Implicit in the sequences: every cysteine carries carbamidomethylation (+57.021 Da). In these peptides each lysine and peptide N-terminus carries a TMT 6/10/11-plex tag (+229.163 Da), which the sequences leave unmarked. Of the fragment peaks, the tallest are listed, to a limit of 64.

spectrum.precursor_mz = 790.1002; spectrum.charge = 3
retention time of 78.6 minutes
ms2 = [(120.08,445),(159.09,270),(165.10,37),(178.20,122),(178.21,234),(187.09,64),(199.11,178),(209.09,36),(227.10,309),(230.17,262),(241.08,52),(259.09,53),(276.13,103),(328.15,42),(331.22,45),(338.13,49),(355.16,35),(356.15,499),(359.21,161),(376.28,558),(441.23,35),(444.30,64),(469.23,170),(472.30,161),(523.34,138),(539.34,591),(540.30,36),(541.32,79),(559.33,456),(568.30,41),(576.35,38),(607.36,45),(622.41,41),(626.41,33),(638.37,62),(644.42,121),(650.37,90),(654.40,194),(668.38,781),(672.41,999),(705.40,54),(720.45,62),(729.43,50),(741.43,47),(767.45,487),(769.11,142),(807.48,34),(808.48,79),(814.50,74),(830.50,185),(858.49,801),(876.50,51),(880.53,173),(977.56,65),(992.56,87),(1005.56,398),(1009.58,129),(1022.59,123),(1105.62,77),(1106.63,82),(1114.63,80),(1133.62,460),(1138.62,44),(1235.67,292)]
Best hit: EISLWFQPEELVEYK - 99%
Precursor mass error: +0.8 ppm
Bond coverage: 14 of 14
Taxon: Mus musculus
Neutral mass: 2367.279 Da
Residues the ladder does not order: none
Peak assignments: {"376.28": "y1", "539.34": "y2", "668.38": "y3", "767.45": "y4", "880.53": "y5", "1009.58": "y6", "1138.62": "y7", "1235.67": "y8", "359.21": "b1", "472.30": "b2", "559.33": "b3", "672.41": "b4", "858.49": "b5", "1005.56": "b6", "1133.62": "b7", "650.37": "y3-H2O", "541.32": "b3-H2O", "654.40": "b4-H2O", "331.22": "a1", "444.30": "a2", "644.42": "a4", "830.50": "a5", "977.56": "a6", "1105.62": "a7", "199.11": "int PE-CO", "209.09": "int PE-H2O", "227.10": "int PE", "241.08": "int EE-H2O", "259.09": "int EE", "276.13": "int FQ", "338.13": "int PEE-H2O", "355.16": "int QPE", "356.15": "int PEE", "469.23": "int PEEL", "568.30": "int PEELV", "120.08": "imm F", "159.09": "imm W", "230.17": "tag ion", "1106.63": "a7 M+1"}

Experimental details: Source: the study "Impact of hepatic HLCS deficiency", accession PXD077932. Species of origin: Mus musculus. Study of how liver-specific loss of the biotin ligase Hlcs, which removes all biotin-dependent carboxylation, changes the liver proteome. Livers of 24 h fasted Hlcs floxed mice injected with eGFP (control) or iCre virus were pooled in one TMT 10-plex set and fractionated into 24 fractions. Conditions of this sample: run type: fraction series; material: liver; genotype: Hlcs floxed; time: 24 h fasted; tmt mix: eGFP-injected control and iCre-injected Hlcs liver knockout; fraction: 6. Proteolysis was carried out with trypsin. The fragmentation method was HCD, and the measurements were made on Orbitrap Fusion Lumos.